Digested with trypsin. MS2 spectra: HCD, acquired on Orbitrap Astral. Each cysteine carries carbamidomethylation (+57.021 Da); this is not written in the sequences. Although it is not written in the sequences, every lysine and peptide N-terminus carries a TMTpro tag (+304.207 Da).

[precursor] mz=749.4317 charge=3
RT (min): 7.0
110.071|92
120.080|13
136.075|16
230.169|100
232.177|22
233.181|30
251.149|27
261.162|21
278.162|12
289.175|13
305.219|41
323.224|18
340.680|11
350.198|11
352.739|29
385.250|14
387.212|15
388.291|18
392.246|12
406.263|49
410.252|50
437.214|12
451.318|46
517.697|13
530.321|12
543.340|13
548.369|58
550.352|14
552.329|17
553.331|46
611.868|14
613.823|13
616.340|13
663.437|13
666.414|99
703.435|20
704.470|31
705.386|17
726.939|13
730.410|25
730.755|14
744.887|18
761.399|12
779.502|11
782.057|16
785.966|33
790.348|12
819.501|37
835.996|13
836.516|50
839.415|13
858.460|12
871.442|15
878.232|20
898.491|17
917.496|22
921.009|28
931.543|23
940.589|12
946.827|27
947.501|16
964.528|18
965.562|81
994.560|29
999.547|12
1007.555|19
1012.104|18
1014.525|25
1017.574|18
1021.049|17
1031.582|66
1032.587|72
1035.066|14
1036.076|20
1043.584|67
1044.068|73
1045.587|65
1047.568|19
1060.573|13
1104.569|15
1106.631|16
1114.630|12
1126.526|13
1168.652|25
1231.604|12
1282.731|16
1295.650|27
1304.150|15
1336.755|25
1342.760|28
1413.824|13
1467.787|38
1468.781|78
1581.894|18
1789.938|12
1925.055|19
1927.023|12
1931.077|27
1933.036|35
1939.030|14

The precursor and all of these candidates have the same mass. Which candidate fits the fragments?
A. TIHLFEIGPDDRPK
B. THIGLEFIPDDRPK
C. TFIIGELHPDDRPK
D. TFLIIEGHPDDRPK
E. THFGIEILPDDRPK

Candidate C. Match counts for b and y ions: 12 for A, 10 for B, 17 for C, 15 for D and 10 for E.

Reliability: secure, 99%
Peak annotations: 110.071 H immonium, 120.080 F immonium, 352.739 y3++, 406.263 b1, 410.252 y4++, 437.214 GELH internal, 451.318 y1, 548.369 y2, 553.331 b2, 666.414 b3, 704.470 y3, 705.386 b10-H2O++, 779.502 b4, 819.501 y4, 836.516 b5, 898.491 b13++, 917.496 y5-NH3, 921.009 y13++, 965.562 b6, 1031.582 y6, 1032.587 y6 isotope, 1168.652 y7, 1467.787 y10